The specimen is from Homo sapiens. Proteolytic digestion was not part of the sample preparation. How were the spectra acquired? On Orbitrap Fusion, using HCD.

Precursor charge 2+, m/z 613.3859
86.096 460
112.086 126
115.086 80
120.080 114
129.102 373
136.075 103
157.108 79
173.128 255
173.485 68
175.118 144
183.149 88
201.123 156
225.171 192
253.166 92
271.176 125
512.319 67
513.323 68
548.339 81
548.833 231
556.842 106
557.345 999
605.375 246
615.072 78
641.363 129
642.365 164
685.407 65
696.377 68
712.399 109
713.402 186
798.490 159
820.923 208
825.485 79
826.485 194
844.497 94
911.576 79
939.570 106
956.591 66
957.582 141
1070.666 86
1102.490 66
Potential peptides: {"RLLEEALLRL": 0.99}
Elemental formula: C55H100N16O15; Cleavages seen: 4 of 9; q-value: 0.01
Fragment ions:
* 86.096 = immonium L/I
* 641.363 = b5
* 112.086 = immonium R-17
* 271.176 = y2-17
* 712.399 = b6
* 253.166 = b2-17
* 825.485 = b7
* 512.319 = b4